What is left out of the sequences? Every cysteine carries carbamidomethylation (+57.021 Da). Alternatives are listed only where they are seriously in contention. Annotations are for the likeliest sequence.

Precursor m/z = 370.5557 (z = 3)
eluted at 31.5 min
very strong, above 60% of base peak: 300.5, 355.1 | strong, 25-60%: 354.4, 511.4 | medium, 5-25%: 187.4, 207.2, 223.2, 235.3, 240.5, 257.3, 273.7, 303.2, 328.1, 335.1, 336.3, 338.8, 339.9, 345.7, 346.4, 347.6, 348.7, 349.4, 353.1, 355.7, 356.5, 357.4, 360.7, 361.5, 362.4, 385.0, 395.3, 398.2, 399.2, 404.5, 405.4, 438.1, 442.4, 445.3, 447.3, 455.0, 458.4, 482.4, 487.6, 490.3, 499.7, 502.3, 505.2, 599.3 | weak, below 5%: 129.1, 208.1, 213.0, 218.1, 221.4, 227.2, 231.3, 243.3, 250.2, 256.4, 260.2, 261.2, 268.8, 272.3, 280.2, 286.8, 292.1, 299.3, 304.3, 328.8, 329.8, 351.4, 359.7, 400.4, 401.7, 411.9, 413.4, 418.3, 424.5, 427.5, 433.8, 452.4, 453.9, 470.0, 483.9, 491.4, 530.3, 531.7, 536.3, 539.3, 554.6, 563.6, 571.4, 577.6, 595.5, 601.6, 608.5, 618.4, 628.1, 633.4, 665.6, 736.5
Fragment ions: y2 at 303.2 | y4 at 445.3 | y5 at 502.3 | y6 at 599.3 | y6(2+) at 300.5 | b3 at 398.2 | b4 at 511.4 | b7 at 736.5 | b8(2+) at 404.5
Matches:
  RLQLPGAAQR	0.98
Mods: none
Calculated mass: 1108.6465 Da
Precursor error: -1.1 ppm
Share of listed intensity explained: 24%
Cleavages seen: 6 of 9
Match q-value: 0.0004
From protein: Kelch repeat and BTB domain-containing protein 11 (Kbtbd11, Q8BNW9)
Protein's organism: Mus musculus
Precursor neutral mass: 1108.645 Da

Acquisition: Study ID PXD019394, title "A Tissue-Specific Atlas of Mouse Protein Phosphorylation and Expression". This one is from Mus musculus. Sample details: run type: fraction series; material: brain; extract: whole proteome, in-gel tryptic digest; fraction: 6. The digesting enzyme was trypsin. Recorded with CID fragmentation (instrument: LTQ Orbitrap). Low-resolution MS/MS; allow 0.5 m/z on fragment masses.